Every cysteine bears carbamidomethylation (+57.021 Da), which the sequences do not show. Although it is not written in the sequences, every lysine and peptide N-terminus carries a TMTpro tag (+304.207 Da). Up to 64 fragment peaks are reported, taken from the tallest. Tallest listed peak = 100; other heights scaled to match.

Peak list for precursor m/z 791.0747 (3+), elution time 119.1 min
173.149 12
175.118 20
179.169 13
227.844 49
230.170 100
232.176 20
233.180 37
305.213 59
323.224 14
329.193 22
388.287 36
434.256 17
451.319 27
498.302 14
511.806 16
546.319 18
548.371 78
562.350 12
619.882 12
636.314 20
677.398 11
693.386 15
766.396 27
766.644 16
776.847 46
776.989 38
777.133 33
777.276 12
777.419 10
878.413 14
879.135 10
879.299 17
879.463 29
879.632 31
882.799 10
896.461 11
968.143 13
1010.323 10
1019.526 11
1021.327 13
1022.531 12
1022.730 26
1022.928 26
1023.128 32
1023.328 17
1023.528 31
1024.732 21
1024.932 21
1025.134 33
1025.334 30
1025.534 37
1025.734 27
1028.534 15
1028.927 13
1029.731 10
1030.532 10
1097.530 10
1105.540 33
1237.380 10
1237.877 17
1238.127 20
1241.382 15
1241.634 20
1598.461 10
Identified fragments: 175.118 y1 +R, 329.193 y3 +PG, 511.806 y6²⁺ +FKN, 636.314 b3 +SED, 878.413 b5 +QN, 305.213 cleaved tag
Best match: SEDQNIQDDFKNPGR
How sure: 90%
PTMs: only the fixed ones | Chemical formula: C88[13C]14H161N25[15N]4O35 | Calculated monoisotopic mass: 2370.2061 Da | Cleavages seen: 5 of 14 | Neutral mass: 2370.202 Da

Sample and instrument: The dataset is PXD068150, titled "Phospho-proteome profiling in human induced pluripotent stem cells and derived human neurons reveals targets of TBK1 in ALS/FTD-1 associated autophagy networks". The biological source of the sample is Homo sapiens. Recorded for this sample: method: TMTpro 18-plex, Orbitrap HCD MS2. Proteolysis was carried out with trypsin. Fragmentation method: HCD.